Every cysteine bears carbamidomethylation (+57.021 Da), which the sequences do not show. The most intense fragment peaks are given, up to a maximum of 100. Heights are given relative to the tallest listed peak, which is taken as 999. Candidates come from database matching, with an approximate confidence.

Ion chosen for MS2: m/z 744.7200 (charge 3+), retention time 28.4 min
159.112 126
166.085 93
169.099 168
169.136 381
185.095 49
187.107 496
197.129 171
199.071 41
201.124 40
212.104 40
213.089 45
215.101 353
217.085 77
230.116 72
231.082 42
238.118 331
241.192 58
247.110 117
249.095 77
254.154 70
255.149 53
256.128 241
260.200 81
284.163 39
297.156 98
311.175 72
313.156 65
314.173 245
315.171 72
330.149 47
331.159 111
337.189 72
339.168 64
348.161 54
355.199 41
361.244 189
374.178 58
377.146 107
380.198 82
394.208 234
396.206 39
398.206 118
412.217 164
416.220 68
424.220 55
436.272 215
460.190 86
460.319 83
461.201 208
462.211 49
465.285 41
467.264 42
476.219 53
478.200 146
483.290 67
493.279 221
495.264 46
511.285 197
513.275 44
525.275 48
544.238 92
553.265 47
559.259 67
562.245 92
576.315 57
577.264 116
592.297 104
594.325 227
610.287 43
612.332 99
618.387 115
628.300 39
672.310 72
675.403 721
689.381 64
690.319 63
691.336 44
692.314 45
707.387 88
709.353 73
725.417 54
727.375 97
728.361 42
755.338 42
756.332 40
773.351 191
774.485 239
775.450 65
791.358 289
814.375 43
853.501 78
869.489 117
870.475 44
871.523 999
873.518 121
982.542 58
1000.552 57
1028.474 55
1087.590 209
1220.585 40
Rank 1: DVVM[Oxidation]TQTPASVSEPVGGTVTIK
Probability: 0.99
Modifications: oxidation on M4
Chemical formula: C95H162N24O35S
Error: +1.2 ppm
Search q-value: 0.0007
Peak identities:
187.107,a2
197.129,internal-PV
201.124,internal-TV
215.101,b2
238.118,internal-PAS-H2O
247.110,internal-VM[Oxidation]
256.128,internal-PAS
260.200,y2
314.173,b3
330.149,internal-VM[Oxidation]T-H2O
331.159,internal-TQT
348.161,internal-VM[Oxidation]T
355.199,internal-PASV
361.244,y3
377.146,internal-M[Oxidation]TQ
398.206,internal-QTPA
412.217,internal-PVGGT
436.272,y9(2+)
460.319,y4
461.201,b4
476.219,internal-VM[Oxidation]TQ
478.200,internal-M[Oxidation]TQT
511.285,internal-PVGGTV
544.238,b5-H2O
562.245,b5
618.387,y6
672.310,b6-H2O
675.403,y7
690.319,b6
773.351,b7-H2O
774.485,y8
791.358,b7
853.501,y9-H2O
871.523,y9
982.542,y10-H2O
1000.552,y10
1028.474,b10-H2O
1087.590,y11

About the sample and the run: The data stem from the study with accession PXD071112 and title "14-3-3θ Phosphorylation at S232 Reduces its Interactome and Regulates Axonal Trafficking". Derived from Mus musculus. Experimental condition: material: cerebral cortex; genotype: 14-3-3θ S232D knock-in; sex: male; time: 3 months of age; extract: anti-14-3-3θ immunoprecipitation. The protein sample was treated with trypsin for digestion. The instrument in this experiment was LTQ Orbitrap Velos; ions were fragmented by HCD.